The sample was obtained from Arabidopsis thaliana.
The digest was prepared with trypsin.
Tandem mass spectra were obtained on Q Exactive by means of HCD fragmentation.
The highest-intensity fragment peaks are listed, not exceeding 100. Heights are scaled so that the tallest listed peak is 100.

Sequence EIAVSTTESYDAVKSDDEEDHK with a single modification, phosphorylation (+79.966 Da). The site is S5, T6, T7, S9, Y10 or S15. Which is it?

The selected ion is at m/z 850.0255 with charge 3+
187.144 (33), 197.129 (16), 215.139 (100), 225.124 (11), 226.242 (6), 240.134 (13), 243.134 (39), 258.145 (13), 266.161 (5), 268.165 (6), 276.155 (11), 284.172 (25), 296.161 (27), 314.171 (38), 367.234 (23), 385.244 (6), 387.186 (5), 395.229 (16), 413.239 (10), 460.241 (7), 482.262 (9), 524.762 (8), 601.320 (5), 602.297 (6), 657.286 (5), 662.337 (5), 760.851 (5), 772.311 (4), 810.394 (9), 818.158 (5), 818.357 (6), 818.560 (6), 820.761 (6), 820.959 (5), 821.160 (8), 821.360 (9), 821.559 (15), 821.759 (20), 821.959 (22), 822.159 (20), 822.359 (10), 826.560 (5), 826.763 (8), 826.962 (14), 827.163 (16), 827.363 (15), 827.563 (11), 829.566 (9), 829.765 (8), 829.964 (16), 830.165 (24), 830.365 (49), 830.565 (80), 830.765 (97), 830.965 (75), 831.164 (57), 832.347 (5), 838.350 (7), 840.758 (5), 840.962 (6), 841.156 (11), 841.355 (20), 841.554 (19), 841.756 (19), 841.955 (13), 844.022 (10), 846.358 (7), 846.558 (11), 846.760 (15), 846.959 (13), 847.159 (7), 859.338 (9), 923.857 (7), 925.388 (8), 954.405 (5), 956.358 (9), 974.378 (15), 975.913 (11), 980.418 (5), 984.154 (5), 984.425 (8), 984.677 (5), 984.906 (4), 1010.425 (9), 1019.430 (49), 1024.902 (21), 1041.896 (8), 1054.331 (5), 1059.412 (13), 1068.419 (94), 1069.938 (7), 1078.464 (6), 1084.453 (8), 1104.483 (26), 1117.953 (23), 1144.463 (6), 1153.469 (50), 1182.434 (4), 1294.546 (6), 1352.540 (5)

EIAVSTTESYDAVKS[+79.9663]DDEEDHK, with S15 as the site. y8 at 1054.331, y9 at 1182.434 and y11 at 1352.540: consistent with S15, not with Y10. Putting the modification on S15 matches y8 at 1054.331, y9 at 1182.434 and y11 at 1352.540; putting it on S9 does not. S15 fits y14²⁺ at 859.338, y15²⁺ at 923.857 and y11 at 1352.540; the alternative, T7, fails to.

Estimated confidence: secure
What each peak is: 215.139 [a2], 225.124 [b2-H2O], 240.134 [int(AVS-H2O)], 243.134 [b2], 258.145 [int(AVS)], 266.161 [y2-H2O], 284.172 [y2], 296.161 [b3-H2O], 314.171 [b3], 385.244 [a4], 395.229 [b4-H2O], 413.239 [b4], 482.262 [b5-H2O], 601.320 [b6], 657.286 [y5], 772.311 [y6], 822.359 [b15-H2O²⁺], 844.022 [precursor-H2O³⁺], 859.338 [y14²⁺], 923.857 [y15²⁺], 925.388 [y16-H3PO4²⁺], 956.358 [y8-H3PO4], 974.378 [y16²⁺], 975.913 [y17-H3PO4²⁺], 1019.430 [y18-H3PO4²⁺], 1024.902 [y17²⁺], 1054.331 [y8], 1059.412 [y18-H2O²⁺], 1068.419 [y18²⁺], 1084.453 [y9-H3PO4], 1104.483 [y20-H3PO4²⁺], 1117.953 [y19²⁺], 1144.463 [y20-H2O²⁺], 1153.469 [y20²⁺], 1182.434 [y9], 1352.540 [y11]